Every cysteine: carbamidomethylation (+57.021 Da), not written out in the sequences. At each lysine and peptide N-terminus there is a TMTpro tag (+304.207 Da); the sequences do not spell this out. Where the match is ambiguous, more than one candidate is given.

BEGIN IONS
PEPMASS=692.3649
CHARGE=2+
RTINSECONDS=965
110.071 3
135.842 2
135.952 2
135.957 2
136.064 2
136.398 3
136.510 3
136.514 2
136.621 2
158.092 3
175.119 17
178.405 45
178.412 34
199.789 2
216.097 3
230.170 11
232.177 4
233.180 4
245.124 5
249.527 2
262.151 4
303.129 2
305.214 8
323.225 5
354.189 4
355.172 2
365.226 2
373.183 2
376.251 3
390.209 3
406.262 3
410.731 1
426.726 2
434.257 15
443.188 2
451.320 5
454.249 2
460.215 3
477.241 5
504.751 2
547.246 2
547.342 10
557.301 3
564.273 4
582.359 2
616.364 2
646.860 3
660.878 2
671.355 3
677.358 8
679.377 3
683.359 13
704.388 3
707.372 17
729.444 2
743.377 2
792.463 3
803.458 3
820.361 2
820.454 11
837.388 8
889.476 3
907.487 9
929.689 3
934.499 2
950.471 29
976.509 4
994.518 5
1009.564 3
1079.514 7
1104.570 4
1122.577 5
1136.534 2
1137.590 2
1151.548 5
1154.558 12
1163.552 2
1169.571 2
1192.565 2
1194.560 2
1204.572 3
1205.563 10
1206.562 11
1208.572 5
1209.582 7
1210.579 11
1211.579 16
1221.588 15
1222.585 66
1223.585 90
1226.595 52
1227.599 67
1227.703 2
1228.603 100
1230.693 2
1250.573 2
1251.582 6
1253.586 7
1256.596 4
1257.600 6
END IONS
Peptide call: ELCLSSQSR [99%]
Modifications: only the fixed ones
Formula: C50[13C]7H99N15[15N]2O20S
Explained intensity: 23%
Bonds covered: 8 of 8
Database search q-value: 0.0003
Protein: Dynamin-binding protein (DNMBP, Q6XZF7)
Measured neutral mass: 1382.715 Da
Stretches of unproven order: none
Labelled peaks: y1-NH3 = 158.092, y1 = 175.119, y2-NH3 = 245.124, y2 = 262.151, int(SSQ) = 303.129, tag ion = 305.214, y3-NH3 = 373.183, y3 = 390.209, a1 = 406.262, b1 = 434.257, y4-NH3 = 460.215, y4 = 477.241, y5-NH3 = 547.246, b2 = 547.342, y5 = 564.273, y6 = 677.358, a3 = 679.377, prec-H2O 2+ = 683.359, b3 = 707.372, a4 = 792.463, y7-NH3 = 820.361, b4 = 820.454, y7 = 837.388, b5-H2O = 889.476, b5 = 907.487, y8 = 950.471, b6-H2O = 976.509, b6 = 994.518, b7-H2O = 1104.570, b7 = 1122.577

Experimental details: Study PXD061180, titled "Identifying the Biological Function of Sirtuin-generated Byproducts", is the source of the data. Source species: Homo sapiens. Recorded for this sample: strain: HCT116; material: cell lysate; extract: soluble fraction after 48-58 °C heat gradient; multiplexed treatments: water control, O-acetyl-ADP-ribose, ADP-ribose, nicotinamide, NAD, AMP (1 mM each). Digestion was done with trypsin. Spectra were recorded on Orbitrap Fusion Lumos using HCD fragmentation.